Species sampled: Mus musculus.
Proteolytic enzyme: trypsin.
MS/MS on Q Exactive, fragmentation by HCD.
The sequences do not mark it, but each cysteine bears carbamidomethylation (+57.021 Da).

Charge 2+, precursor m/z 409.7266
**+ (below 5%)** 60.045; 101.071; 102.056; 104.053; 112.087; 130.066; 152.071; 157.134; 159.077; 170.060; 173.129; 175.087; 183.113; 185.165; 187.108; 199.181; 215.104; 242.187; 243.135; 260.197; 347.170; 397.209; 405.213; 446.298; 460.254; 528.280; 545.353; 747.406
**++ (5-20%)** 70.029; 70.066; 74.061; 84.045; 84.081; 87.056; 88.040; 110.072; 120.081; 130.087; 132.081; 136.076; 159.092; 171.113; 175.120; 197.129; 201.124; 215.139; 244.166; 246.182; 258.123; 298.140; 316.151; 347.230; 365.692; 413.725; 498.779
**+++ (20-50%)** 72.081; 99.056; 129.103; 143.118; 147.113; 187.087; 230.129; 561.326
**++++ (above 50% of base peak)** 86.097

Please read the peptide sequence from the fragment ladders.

Precursor (2+) at m/z 409.7266: neutral mass 817.439 Da.

y series, reading in from the C-terminus, initial value water plus a proton (19.018):
y1 147.113: +128.095 = K
y2 246.182: +99.069 = V
y3 347.230: +101.048 = T
y4 446.298: +99.068 = V
y5 561.326: +115.028 = D
y6 747.406: +186.080 = W
Step from the last y ion to MH+: 71.04 = A

The matching sequence is AWDVTVK, which has a calculated mass of 817.433 Da.

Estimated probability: 99%
Fragment ions: imm(V) (72.08); imm(T) (74.06); imm(K-NH3) (84.08); imm(D) (88.04); y1-H2O (129.10); y1-NH3 (130.09); y1 (147.11); imm(W) (159.09); y4-NH3 2+ (215.14); a2 (230.13); y2 (246.18); b2 (258.12); DVT-H2O internal (298.14); DVT internal (316.15); y3 (347.23); y6-NH3 2+ (365.69); y4 (446.30); y5 (561.33); y6 (747.41)